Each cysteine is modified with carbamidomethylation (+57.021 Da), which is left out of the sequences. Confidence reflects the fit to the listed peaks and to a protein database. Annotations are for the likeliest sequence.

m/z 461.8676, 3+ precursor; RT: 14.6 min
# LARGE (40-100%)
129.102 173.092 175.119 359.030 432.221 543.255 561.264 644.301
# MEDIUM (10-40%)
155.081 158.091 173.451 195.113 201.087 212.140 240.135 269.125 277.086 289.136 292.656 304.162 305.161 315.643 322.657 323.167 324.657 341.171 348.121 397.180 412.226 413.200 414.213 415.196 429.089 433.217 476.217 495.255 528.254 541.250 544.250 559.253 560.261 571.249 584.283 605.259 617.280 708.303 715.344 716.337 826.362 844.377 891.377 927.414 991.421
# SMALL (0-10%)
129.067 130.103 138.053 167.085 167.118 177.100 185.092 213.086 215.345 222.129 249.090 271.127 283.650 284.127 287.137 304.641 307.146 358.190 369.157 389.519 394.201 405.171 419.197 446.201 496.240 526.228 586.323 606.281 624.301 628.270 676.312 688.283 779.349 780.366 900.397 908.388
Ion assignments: y_1+ +R at 175.12 | y_2+ +E at 304.16 | y_3+ +Q at 432.22 | y_4+ +E at 561.26 | y_5+ +M[+15.9949] at 708.30 | y_6+ +A at 779.35 | y_7+ +E at 908.39 | b_2+ +AE at 201.09 | b_4+ +KM[+15.9949] at 476.22 | b_5+ +E at 605.26 | y_1-NH3+ at 158.09 | y_2-NH3+ at 287.14 | y_3-H2O+ at 414.21 | y_3-NH3+ at 415.20 | y_4-H2O+ at 543.26 | y_5-CH4SO+ at 644.30 | y_7-CH4SO+ at 844.38 | y_8-CH4SO+ at 991.42 | a_2+ at 173.09 | internal M[+15.9949]EA at 348.12
Possible sequences:
1. AEKM[+15.9949]EAM[+15.9949]EQER | confident
PTMs: oxidation on M4 and oxidation on M7 | Calculated mass: 1382.5806 Da | Mass error: +0.3 ppm | Intensity explained: 42% | Bonds covered: 8 of 10 | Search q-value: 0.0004 | Order taken from the database: A1-E2, K3-M4

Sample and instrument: Sample source (organism): Mus musculus. Sample details: material: cerebral cortex; treatment: naive (no nerve injury); fraction: 5. The enzyme used for digestion was trypsin. The instrument in this experiment was Orbitrap Fusion; ions were fragmented by HCD.